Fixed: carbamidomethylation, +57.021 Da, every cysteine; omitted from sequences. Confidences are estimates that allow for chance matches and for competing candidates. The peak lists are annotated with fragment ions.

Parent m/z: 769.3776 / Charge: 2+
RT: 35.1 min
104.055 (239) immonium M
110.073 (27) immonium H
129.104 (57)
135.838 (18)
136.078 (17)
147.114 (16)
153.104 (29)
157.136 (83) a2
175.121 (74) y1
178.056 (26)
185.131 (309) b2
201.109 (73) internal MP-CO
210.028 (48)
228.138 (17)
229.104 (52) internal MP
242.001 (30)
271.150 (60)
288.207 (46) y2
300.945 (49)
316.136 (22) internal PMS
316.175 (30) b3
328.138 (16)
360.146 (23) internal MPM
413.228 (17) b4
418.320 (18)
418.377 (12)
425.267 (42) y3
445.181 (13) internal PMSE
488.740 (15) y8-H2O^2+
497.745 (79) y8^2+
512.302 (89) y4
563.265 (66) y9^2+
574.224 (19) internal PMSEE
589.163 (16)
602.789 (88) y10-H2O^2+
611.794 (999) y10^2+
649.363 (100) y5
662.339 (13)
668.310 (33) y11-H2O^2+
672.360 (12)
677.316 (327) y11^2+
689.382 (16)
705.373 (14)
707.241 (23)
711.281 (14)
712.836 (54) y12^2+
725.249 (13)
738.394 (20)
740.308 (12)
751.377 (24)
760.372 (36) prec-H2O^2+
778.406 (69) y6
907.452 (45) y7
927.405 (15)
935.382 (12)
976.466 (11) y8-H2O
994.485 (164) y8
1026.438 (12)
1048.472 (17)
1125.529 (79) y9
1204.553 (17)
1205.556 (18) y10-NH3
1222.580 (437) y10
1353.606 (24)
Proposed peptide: LAMPMSEEHSHLR, 0.99
Theoretical neutral mass: 1536.7177 Da | Explained intensity: 85% | Protein match: Phenylalanine--tRNA ligase beta subunit (pheT, A0A1D2L887) | Residues: 543-555 | Protein's organism: Brochothrix thermosphacta | Precursor neutral mass: 1536.741 Da | Residues the ladder does not order: none

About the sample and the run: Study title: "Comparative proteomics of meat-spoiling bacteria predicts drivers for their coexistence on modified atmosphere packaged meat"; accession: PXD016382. Proteins were digested with trypsin. The fragmentation method was HCD, and the measurements were made on Q Exactive HF-X.